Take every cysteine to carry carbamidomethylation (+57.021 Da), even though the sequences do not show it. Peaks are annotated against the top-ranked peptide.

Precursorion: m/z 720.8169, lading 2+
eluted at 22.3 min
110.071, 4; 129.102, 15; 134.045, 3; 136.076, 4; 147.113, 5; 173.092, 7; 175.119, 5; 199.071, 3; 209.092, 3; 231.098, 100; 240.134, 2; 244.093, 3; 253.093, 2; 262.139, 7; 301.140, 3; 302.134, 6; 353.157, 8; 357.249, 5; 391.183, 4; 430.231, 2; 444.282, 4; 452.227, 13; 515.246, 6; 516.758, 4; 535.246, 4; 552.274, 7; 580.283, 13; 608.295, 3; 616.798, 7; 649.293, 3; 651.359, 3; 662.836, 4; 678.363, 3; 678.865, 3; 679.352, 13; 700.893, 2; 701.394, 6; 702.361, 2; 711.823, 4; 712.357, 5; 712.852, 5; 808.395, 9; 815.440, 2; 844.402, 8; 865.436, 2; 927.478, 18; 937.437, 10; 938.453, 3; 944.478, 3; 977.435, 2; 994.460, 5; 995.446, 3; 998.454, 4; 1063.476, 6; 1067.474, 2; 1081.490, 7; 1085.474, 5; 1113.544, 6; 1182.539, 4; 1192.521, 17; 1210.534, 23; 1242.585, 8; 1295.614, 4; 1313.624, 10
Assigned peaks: 134.045 y1 +D, 231.098 y2 +P, 353.157 b3 +SQH, 452.227 b4 +V, 580.283 b5 +Q, 679.352 b6 +V, 808.395 b7 +E, 937.437 b8 +E, 994.460 b9 +G, 1081.490 b10 +S, 1210.534 b11 +E, 199.071 b2-NH3, 977.435 b9-NH3, 1063.476 b10-H2O, 1192.521 b11-H2O, 651.359 a6, 1182.539 a11, 110.071 immonium H
Candidate sequences:
1. SQHVQVEEGSEPD [0.99]
Modifications: none | Molecular formula: C58H89N17O26 | Mass error: +1.9 ppm | Share of listed intensity explained: 52% | Organism: Mus musculus | Specificity: one end was not made by the enzyme

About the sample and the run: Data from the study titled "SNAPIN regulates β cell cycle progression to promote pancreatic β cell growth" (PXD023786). Sample source (organism): Mus musculus. The sample: strain: Min6; material: pancreatic beta cell line cells; treatment: anti-Flag pull-down; extract: Flag immunoprecipitation eluate. The protease here was trypsin. Fragment spectra were generated by HCD and measured on Orbitrap Fusion Lumos.